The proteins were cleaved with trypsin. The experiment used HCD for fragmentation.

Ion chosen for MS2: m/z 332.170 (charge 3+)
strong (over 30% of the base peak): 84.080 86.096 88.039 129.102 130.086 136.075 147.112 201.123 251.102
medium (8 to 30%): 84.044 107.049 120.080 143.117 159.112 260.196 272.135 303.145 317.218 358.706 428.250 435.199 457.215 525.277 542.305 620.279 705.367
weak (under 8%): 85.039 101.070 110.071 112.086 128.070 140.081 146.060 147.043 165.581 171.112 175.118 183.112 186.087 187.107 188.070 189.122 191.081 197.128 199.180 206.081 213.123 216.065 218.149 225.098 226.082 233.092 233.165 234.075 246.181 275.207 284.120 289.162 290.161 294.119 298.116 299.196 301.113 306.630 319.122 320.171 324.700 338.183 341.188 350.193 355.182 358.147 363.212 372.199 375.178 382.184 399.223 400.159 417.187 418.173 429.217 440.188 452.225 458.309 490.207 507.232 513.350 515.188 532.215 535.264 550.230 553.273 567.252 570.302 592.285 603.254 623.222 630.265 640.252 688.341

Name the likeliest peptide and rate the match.
DYRDQGIK
Assignment confidence: high, 99%
Other candidates: -

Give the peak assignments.
- 147.112: y1
- 260.196: y2
- 317.218: y3
- 159.112: y3^2
- 358.706: y6^2
- 435.199: b3
- 550.230: b4
- 129.102: y1-H2O
- 130.086: y1-NH3
- 428.250: y4-NH3
- 350.193: y6-NH3^2
- 417.187: b3-H2O
- 418.173: b3-NH3
- 532.215: b4-H2O
- 88.039: a1
- 251.102: a2
- 143.117: int(GI-CO)
- 171.112: int(GI)
- 186.087: int(QG)
- 272.135: int(RD)
- 301.113: int(DQG)
- 320.171: int(YR)
- 457.215: int(RDQG)
- 84.044: imm. Q-NH3
- 84.080: imm. K-NH3
- 86.096: imm. L/I
- 101.070: imm. Q
- 112.086: imm. R-NH3
- 136.075: imm. Y

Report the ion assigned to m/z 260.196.
The peak at m/z 260.196 belongs to y2, i.e. the last 2 residues (IK), charge 1+.